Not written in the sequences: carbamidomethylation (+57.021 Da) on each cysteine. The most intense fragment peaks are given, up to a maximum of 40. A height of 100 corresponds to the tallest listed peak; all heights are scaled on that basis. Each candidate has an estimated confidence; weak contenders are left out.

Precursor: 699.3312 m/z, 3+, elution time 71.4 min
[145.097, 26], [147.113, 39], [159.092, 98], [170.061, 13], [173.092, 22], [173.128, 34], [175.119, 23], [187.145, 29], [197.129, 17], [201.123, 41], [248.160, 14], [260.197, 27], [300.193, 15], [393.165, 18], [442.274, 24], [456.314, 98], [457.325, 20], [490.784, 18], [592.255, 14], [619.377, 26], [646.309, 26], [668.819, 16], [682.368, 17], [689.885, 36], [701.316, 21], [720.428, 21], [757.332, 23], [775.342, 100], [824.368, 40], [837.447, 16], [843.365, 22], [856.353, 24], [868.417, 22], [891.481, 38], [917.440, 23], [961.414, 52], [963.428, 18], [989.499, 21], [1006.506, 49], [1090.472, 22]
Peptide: KSEETAEWEDGNTYPVIK (confidence 99%)
Elemental formula: C92H138N22O34
Calculated monoisotopic mass: 2094.9746 Da
Precursor error: -1.3 ppm
Share of listed intensity explained: 55%
Cleavages seen: 11 of 17
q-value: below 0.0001
Peak assignments:
y1	147.113
immonium W	159.092
b3++	173.092
PV internal	197.129
y2	260.197
y4	456.314
y5	619.377
b6	646.309
y6	720.428
b7-H2O	757.332
b7	775.342
y8	891.481
b8	961.414
y9-NH3	989.499
y9	1006.506
b9	1090.472

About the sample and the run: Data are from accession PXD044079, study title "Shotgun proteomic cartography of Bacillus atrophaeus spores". In terms of species, the sample is from Bacillus atrophaeus ATCC 9372. Sample details: strain: ATCC 9372; material: spores; extract: SDS-PAGE single band, trypsin digest. Digestion enzyme: trypsin. MS instrument: Q Exactive HF.